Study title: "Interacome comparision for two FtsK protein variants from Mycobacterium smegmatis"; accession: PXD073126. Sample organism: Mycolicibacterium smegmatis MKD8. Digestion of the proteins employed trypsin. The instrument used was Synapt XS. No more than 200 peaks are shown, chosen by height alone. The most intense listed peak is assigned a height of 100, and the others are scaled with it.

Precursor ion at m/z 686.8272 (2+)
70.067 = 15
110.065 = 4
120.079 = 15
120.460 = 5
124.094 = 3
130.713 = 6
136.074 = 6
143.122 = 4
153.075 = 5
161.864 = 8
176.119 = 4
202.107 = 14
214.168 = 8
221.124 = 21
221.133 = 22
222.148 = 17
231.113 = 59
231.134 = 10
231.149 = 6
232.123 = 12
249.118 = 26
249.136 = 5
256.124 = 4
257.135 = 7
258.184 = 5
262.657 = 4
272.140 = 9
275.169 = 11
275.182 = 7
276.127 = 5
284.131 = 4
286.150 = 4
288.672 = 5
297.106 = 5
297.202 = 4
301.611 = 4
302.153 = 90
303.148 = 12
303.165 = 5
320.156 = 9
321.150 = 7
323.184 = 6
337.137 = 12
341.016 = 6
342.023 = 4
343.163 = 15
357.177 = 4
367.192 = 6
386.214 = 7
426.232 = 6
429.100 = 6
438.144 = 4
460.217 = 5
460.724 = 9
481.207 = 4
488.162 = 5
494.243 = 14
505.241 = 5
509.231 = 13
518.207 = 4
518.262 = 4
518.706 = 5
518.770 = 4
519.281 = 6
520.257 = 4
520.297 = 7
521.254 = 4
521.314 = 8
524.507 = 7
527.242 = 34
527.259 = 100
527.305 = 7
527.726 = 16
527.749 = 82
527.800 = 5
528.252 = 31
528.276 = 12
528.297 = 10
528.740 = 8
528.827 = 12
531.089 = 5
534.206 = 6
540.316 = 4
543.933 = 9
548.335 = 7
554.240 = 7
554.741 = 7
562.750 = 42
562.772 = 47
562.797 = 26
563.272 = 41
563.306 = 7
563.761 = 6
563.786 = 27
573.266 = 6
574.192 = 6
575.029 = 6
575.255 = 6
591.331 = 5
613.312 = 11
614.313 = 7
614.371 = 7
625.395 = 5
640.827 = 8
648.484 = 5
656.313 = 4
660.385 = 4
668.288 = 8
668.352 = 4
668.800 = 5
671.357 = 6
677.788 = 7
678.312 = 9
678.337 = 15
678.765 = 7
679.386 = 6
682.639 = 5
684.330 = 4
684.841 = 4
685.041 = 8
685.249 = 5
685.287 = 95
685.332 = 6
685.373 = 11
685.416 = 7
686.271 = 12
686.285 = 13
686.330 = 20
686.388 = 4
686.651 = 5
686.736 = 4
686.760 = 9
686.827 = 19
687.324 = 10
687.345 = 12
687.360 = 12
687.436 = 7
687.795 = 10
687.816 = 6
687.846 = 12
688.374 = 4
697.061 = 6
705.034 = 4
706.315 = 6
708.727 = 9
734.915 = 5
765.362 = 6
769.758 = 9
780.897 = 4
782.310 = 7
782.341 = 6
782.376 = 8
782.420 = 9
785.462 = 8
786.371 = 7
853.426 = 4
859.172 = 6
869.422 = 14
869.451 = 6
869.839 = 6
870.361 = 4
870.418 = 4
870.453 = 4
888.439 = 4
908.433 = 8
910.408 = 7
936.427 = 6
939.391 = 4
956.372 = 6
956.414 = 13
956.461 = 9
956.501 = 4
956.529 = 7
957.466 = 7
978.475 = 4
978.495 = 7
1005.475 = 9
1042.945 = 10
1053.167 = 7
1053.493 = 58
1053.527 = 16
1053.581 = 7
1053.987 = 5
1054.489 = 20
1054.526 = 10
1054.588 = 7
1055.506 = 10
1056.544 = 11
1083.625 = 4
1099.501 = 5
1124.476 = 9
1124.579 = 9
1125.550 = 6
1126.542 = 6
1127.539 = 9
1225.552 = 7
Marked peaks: 70.067 = P immonium, 120.079 = F immonium, 221.124 = a2, 231.113 = b2-H2O, 249.118 = b2, 275.169 = y2, 302.153 = b3-H2O, 320.156 = b3, 527.242 = y10++, 554.240 = y11-NH3++, 554.741 = y11-NH3++ 13C, 562.772 = y11++, 563.272 = y11++ 13C, 573.266 = b6-H2O, 678.312 = parent-NH3++, 782.376 = y7, 910.408 = b9, 939.391 = y9-NH3, 956.414 = y9, 1053.493 = y10, 1225.552 = y12
Best hit: FTAPSSFDGSTQK
Estimated probability: 0.99
PTMs: none | Chemical formula: C60H89N15O22 | Error: +6.7 ppm | Intensity explained: 23% | Bond coverage: 7 of 12 | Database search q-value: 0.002 | Protein's organism: Mycolicibacterium smegmatis | Order not shown by the fragments: F7-G9, S10-T11, Q12-K13